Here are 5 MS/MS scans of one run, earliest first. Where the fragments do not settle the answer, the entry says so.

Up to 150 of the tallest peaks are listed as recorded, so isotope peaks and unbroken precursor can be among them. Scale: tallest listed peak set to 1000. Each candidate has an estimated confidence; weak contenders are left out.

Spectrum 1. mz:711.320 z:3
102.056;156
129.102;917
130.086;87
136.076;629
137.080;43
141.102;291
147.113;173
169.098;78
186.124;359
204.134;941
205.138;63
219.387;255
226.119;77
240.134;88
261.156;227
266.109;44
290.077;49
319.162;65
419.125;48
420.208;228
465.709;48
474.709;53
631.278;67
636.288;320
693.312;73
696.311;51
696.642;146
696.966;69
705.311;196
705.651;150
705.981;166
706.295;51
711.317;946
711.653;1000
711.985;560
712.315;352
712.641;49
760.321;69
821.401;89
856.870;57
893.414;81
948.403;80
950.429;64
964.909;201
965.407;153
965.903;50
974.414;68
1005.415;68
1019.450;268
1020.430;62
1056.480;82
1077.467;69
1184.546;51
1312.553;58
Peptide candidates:
1) (+57.02)-KGVC(+57.02)EETSGAYEKTDTDGK (prob. 45%)
2) K(+57.02)GVC(+57.02)EETSGAYEKTDTDGK (prob. 20%)
Fragment assignments, taking the likeliest candidate:
| m/z | ion |
|---|---|
| 711.653 | prec^3 13C |
| 711.317 | prec^3 |
| 204.134 | y2 |
| 129.102 | y1-H2O |
| 136.076 | imm(Y) |
| 711.985 | prec^3 13C2 |
| 186.124 | b1 |
| 712.315 | prec^3 13C3 |
| 636.288 | y6 |
| 420.208 | y4 |
| 964.909 | b17^2 |
| 705.311 | prec-H2O^3 |
| 147.113 | y1 |
| 705.981 | prec-H2O^3 13C2 |
| 102.056 | imm(E) |
| 965.407 | b17^2 13C |
| 705.651 | prec-H2O^3 13C |
| 130.086 | y1-NH3 |
| 1056.480 | y9 |
| 893.414 | y8 |
| 948.403 | b8 |
| 226.119 | b2-NH3 |
| 760.321 | b6 |
| 1005.415 | b9 |
| 631.278 | b5 |
| 319.162 | y3 |
| 205.138 | y2 13C |
| 856.870 | b15^2 |
| 474.709 | b8^2 |
| 1184.546 | y11 |
| 965.903 | b17^2 13C2 |
| 290.077 | C(+57.02)E internal |
| 419.125 | C(+57.02)EE internal |
| 465.709 | b8-H2O^2 |
| 137.080 | imm(Y) 13C |

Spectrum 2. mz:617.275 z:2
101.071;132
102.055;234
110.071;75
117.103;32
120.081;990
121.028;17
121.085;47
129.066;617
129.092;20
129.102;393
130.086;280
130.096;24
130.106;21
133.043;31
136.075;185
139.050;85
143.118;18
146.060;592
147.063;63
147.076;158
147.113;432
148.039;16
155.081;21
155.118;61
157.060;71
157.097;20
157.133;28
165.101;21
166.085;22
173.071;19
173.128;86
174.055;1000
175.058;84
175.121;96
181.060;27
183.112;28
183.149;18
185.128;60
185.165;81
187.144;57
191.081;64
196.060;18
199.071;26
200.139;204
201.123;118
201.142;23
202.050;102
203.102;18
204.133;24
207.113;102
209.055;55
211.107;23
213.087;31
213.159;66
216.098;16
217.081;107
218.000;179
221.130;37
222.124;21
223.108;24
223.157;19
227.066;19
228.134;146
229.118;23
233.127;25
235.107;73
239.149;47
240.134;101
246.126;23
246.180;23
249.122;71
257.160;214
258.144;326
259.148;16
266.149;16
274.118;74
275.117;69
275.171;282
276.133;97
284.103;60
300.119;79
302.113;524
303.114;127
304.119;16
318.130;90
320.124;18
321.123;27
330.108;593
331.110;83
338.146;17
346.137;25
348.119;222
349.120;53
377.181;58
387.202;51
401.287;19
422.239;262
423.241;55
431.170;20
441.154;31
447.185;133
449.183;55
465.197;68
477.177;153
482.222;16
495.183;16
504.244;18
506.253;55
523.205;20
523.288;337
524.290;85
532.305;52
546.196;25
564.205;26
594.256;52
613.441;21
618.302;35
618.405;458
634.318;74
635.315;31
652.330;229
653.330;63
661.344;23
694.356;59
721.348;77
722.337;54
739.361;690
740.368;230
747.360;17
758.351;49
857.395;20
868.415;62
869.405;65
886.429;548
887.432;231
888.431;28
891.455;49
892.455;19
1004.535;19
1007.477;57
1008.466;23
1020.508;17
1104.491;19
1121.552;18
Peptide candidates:
1) EW(+31.99)FSETFQK (prob. 90%)
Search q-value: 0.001 | Protein match: Apolipoprotein C-I (APOC1, P02654) | Position in protein: 66-74
Fragment assignments:
| m/z | ion |
|---|---|
| 120.081 | imm(F) |
| 739.361 | y6 |
| 330.108 | b2-H2O |
| 886.429 | y7 |
| 147.113 | y1 |
| 129.102 | y1-H2O |
| 523.288 | y4 |
| 258.144 | y2-NH3 |
| 275.171 | y2 |
| 130.086 | y1-NH3 |
| 422.239 | y3 |
| 102.055 | a1 |
| 887.432 | y7 13C |
| 740.368 | y6 13C |
| 652.330 | y5 |
| 348.119 | b2 |
| 257.160 | y2-H2O |
| 477.177 | b3-H2O |
| 101.071 | imm(Q) |
| 217.081 | SE internal |
| 207.113 | FS-CO internal |
| 276.133 | FQ internal |
| 318.130 | SET internal |
| 524.290 | y4 13C |
| 331.110 | b2-H2O 13C |
| 300.119 | SET-H2O internal |
| 721.348 | y6-H2O |
| 634.318 | y5-H2O |
| 235.107 | FS internal |
| 249.122 | TF internal |
| 465.197 | FSET internal |
| 869.405 | y7-NH3 |
| 653.330 | y5 13C |
| 868.415 | y7-H2O |
| 377.181 | TFQ internal |
| 423.241 | y3 13C |
| 722.337 | y6-NH3 |
| 349.120 | b2 13C |
| 121.085 | imm(F) 13C |
| 221.130 | TF-CO internal |
| 635.315 | y5-H2O 13C |
| 888.431 | y7 13C2 |
| 564.205 | b4-H2O |
| 199.071 | SE-H2O internal |
| 130.106 | y1-H2O 13C |
| 1104.491 | y8 |
| 320.124 | a2 |
| 495.183 | b3 |
| 259.148 | y2-NH3 13C |

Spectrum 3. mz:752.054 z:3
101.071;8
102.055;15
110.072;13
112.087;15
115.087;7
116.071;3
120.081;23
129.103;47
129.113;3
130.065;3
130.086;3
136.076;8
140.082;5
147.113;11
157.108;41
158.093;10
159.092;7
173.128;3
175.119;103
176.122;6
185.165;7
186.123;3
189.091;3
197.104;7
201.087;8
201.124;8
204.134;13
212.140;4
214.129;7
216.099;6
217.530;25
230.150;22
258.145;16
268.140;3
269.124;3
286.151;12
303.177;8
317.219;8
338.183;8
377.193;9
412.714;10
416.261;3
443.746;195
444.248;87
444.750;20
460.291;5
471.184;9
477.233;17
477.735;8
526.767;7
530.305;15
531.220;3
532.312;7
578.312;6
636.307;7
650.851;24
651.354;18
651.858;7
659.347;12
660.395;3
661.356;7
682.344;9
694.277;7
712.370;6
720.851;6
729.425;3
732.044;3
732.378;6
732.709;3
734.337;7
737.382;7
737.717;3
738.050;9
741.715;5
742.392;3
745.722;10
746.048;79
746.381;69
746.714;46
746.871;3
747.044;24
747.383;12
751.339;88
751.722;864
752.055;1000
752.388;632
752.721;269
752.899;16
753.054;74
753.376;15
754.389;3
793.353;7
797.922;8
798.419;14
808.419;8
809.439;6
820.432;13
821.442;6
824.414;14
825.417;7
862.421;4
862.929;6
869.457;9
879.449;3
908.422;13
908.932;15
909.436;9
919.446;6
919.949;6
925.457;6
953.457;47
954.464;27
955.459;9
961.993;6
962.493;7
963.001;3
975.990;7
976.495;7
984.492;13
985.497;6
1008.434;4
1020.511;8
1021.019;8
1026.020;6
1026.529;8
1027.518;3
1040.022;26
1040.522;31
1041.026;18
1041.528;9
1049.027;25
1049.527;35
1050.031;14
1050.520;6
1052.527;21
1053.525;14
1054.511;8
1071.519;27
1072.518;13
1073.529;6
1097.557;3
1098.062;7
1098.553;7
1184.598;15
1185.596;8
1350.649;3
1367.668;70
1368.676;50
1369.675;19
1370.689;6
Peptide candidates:
1) RGPGGAWAAEVISN(+0.98)ARENIQR isolated at M+1 (prob. 90%)
Protein match: Serum amyloid A-2 protein (SAA2, P0DJI9) | Position in protein: 65-85
Fragment assignments:
| m/z | ion |
|---|---|
| 752.055 | prec^3 13C |
| 751.722 | prec^3 |
| 752.388 | prec^3 13C2 |
| 752.721 | prec^3 13C3 |
| 443.746 | y7^2 |
| 175.119 | y1 |
| 444.248 | y7^2 13C |
| 746.048 | prec-NH3^3 |
| 1367.668 | b14 |
| 746.381 | prec-NH3^3 13C |
| 1368.676 | b14 13C |
| 953.457 | b10 |
| 746.714 | prec-NH3^3 13C2 |
| 157.108 | y1-H2O |
| 1049.527 | y20^2 13C |
| 1040.522 | b20^2 13C |
| 1071.519 | y9-NH3 |
| 954.464 | b10 13C |
| 1040.022 | b20^2 |
| 1049.027 | y20^2 |
| 747.044 | prec-NH3^3 13C3 |
| 650.851 | y11^2 |
| 1052.527 | b11 |
| 444.750 | y7^2 13C2 |
| 1369.675 | b14 13C2 |
| 651.354 | y11^2 13C |
| 1041.026 | b20^2 13C2 |
| 477.233 | b10^2 |
| 530.305 | y4 |
| 112.087 | imm(R-NH3) |
| 1184.598 | y10-NH3 |
| 102.055 | imm(E) |
| 1050.031 | y20^2 13C2 |
| 1053.525 | b11 13C |
| 824.414 | b9 |
| 798.419 | y6-NH3 |
| 1072.518 | y9-NH3 13C |
| 984.492 | y8-NH3 |
| 659.347 | y5 |
| 286.151 | y2-NH3 |
| 745.722 | prec-H2O^3 |
| 412.714 | b9^2 |
| 158.093 | y1-NH3 |
| 869.457 | y7-NH3 |
| 377.193 | b8^2 |
| 682.344 | b7 |
| 955.459 | b10 13C2 |
| 1041.528 | b20^2 13C3 |
| 303.177 | y2 |
| 201.087 | AE internal |
| 1021.019 | y19^2 13C |
| 101.071 | imm(Q) |
| 477.735 | b10^2 13C |
| 201.124 | IS internal |
| 1185.596 | y10-NH3 13C |
| 1020.511 | y19^2 |
| 651.858 | y11^2 13C2 |
| 975.990 | b19^2 |
| 214.129 | b2 |
| 825.417 | b9 13C |
| 976.495 | b19^2 13C |
| 159.092 | imm(W) |
| 526.767 | b11^2 |
| 197.104 | b2-NH3 |
| 1073.529 | y9-NH3 13C2 |
| 1370.689 | b14 13C3 |
| 919.446 | b18^2 |
| 176.122 | y1 13C |
| 985.497 | y8-NH3 13C |
| 862.929 | b17^2 13C |
| 925.457 | a10 |
| 919.949 | b18^2 13C |
| 862.421 | b17^2 |
| 416.261 | y3 |
| 1350.649 | b14-NH3 |
| 269.124 | GPGG internal |
| 173.128 | IS-CO internal |
| 879.449 | y15^2 |
| 129.113 | a1 |

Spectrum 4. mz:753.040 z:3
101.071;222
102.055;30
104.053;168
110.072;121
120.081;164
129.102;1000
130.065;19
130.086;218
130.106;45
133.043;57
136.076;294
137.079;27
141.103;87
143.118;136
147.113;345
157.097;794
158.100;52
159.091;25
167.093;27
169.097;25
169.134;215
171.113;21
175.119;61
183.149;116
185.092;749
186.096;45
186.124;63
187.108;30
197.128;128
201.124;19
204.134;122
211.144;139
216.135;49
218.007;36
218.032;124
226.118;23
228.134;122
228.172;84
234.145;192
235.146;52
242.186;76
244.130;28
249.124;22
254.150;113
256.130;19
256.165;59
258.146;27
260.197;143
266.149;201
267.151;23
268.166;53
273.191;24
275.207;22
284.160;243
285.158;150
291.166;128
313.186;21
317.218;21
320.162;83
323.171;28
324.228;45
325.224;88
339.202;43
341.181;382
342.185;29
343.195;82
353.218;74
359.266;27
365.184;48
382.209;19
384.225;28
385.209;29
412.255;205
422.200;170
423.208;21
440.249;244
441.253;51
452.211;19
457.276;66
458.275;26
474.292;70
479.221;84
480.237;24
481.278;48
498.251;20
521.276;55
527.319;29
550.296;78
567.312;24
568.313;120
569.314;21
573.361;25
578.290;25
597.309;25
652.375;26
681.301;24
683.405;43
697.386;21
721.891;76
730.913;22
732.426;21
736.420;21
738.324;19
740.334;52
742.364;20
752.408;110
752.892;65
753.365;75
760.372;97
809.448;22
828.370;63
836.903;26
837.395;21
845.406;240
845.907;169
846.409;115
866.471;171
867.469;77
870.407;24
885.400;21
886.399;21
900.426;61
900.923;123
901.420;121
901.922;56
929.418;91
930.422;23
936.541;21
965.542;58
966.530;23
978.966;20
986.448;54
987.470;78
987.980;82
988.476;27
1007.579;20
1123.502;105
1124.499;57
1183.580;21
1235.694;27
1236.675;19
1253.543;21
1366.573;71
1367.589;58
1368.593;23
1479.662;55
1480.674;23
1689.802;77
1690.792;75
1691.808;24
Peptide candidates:
1) SPVGVQPILNEH(+57.02)TFC(+57.02)VGMSK (prob. 75%)
Fragment assignments:
| m/z | ion |
|---|---|
| 129.102 | y1-H2O |
| 157.097 | a2 |
| 185.092 | b2 |
| 341.181 | b4 |
| 147.113 | y1 |
| 440.249 | b5 |
| 284.160 | b3 |
| 845.406 | y14^2 |
| 101.071 | imm(Q) |
| 130.086 | y1-NH3 |
| 169.134 | PV-CO internal |
| 412.255 | a5 |
| 266.149 | b3-H2O |
| 234.145 | y2 |
| 422.200 | y4 |
| 845.907 | y14^2 13C |
| 104.053 | imm(M) |
| 120.081 | imm(F) |
| 211.144 | PI internal |
| 197.128 | PV internal |
| 900.923 | y15-NH3^2 |
| 228.134 | VQ internal |
| 901.420 | y15-NH3^2 13C |
| 110.072 | imm(H) |
| 568.313 | b6 |
| 183.149 | PI-CO internal |
| 846.409 | y14^2 13C2 |
| 254.150 | PVG internal |
| 1123.502 | y9 |
| 929.418 | y8 |
| 987.980 | y17^2 13C |
| 550.296 | b6-H2O |
| 987.470 | y17^2 |
| 1689.802 | y14 |
| 1690.792 | y14 13C |
| 353.218 | PVGV internal |
| 1366.573 | y11 |
| 828.370 | y7 |
| 900.426 | y15-H2O^2 |
| 256.165 | a3 |
| 133.043 | imm(C(cam)) |
| 1124.499 | y9 13C |
| 901.922 | y15-NH3^2 13C2 |
| 521.276 | y5 |
| 1479.662 | y12 |
| 235.146 | y2 13C |
| 158.100 | a2 13C |
| 740.334 | y12^2 |
| 441.253 | b5 13C |
| 216.135 | y2-H2O |
| 481.278 | PVGVQ internal |
| 365.184 | y3 |
| 130.106 | y1-H2O 13C |
| 324.228 | PIL internal |
| 186.096 | b2 13C |
| 339.202 | QPI internal |
| 102.055 | imm(E) |
| 342.185 | b4 13C |
| 384.225 | VGVQ internal |
| 323.171 | b4-H2O |
| 988.476 | y17^2 13C2 |
| 836.903 | y14-NH3^2 |
| 567.312 | PILNE internal |
| 1691.808 | y14 13C2 |
| 681.301 | y6 |
| 226.118 | QP internal |
| 267.151 | b3-H2O 13C |
| 930.422 | y8 13C |
| 1480.674 | y12 13C |
| 249.124 | TF internal |
| 569.314 | b6 13C |
| 313.186 | a4 |
| 978.966 | y17-NH3^2 |
| 382.209 | GVQP internal |

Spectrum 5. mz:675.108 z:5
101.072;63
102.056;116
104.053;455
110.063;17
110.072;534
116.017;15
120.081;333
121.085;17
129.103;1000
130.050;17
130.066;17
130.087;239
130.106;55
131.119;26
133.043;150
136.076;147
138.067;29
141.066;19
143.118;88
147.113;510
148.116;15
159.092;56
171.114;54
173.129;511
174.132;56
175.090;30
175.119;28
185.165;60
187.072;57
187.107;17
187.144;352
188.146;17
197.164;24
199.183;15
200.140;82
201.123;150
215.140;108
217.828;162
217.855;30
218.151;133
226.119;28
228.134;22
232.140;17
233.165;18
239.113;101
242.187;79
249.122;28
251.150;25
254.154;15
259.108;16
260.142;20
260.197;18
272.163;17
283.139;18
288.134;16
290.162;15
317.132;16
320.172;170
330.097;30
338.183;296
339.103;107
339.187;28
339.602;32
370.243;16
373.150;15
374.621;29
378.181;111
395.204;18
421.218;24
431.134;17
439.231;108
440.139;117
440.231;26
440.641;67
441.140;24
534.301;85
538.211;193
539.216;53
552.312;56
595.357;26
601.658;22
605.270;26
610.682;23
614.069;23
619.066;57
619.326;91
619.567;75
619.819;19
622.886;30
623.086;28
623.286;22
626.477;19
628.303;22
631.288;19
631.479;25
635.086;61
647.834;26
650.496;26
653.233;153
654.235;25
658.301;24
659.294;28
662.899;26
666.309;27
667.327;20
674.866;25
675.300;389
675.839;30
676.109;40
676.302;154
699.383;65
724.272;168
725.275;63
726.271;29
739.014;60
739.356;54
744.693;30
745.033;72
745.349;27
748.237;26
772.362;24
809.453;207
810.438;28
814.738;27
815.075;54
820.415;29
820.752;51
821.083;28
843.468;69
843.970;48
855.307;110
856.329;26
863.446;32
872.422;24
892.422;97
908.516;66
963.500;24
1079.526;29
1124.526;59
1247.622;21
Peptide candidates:
1) SLHTLFGDKLC(+57.02)TVATLRETYGEMADC(+57.02)C(+57.02)AK and an aluminium ion in place of three protons (+23.958 Da), position not fixed by the fragments (prob. 40%)
Fragment assignments:
| m/z | ion |
|---|---|
| 129.103 | y1-H2O |
| 110.072 | imm(H) |
| 173.129 | a2 |
| 147.113 | y1 |
| 104.053 | imm(M) |
| 187.144 | TL-CO internal |
| 120.081 | imm(F) |
| 338.183 | b3 |
| 130.087 | y1-NH3 |
| 538.211 | y4 |
| 320.172 | b3-H2O |
| 201.123 | b2 |
| 133.043 | imm(C(cam)) |
| 136.076 | imm(Y) |
| 218.151 | y2 |
| 440.139 | y7^2 |
| 102.056 | imm(E) |
| 378.181 | y3 |
| 215.140 | TL internal |
| 439.231 | b4 |
| 339.103 | y5^2 |
| 239.113 | HT internal |
| 143.118 | VA-CO internal |
| 534.301 | b5-H2O |
| 200.140 | y2-H2O |
| 242.187 | KL internal |
| 440.641 | y7^2 13C |
| 699.383 | b6 |
| 635.086 | y27^5 |
| 187.072 | GE internal |
| 552.312 | b5 |
| 174.132 | a2 13C |
| 171.114 | VA internal |
| 539.216 | y4 13C |
| 339.602 | y5^2 13C |
| 330.097 | y5-H2O^2 |
| 374.621 | y6^2 |
| 339.187 | b3 13C |
| 440.231 | b4 13C |
| 748.237 | y6 |
| 251.150 | LH internal |
| 441.140 | y7^2 13C2 |
| 421.218 | b4-H2O |
| 431.134 | y7-H2O^2 |
| 272.163 | TVA internal |
| 188.146 | TL-CO internal 13C |
| 121.085 | imm(F) 13C |
| 148.116 | y1 13C |

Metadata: Sample: Homo sapiens. HDL isolated from EDTA plasma by stepwise KBr density-gradient ultracentrifugation; reduced, alkylated, trypsin-digested, C18 desalted; nano-RSLC C18 coupled to Q Exactive HF, Top 20 HCD data-dependent acquisition, label-free quantification. Digestion of the proteins employed trypsin.